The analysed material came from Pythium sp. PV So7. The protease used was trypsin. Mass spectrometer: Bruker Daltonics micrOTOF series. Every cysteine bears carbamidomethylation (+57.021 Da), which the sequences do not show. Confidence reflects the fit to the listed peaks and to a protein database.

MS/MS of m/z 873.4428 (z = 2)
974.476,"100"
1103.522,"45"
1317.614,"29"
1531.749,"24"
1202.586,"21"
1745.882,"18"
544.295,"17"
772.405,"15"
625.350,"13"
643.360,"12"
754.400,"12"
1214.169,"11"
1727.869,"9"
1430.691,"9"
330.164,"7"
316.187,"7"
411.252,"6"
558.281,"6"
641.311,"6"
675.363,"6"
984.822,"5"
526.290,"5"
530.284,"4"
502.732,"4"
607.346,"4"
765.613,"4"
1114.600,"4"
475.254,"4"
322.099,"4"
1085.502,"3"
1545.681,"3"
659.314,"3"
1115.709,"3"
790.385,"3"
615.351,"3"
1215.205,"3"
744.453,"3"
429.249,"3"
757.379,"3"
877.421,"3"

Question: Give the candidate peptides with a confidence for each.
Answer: TITLDVEPSDSIDNVK
Confidence: 99%

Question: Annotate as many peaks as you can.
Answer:
b(3) 316.187
internal TLD 330.164
y(4) 475.254
b(5)-H2O 526.290
b(5) 544.295
b(6)-H2O 625.350
b(6) 643.360
y(12)++ 659.314
y(6) 675.363
b(7)-H2O 754.400
y(14)-H2O++ 757.379
b(7) 772.405
y(7) 790.385
y(8) 877.421
y(9) 974.476
y(10)-H2O 1085.502
y(10) 1103.522
y(11) 1202.586
y(12) 1317.614
y(13) 1430.691
y(14) 1531.749
p 1745.882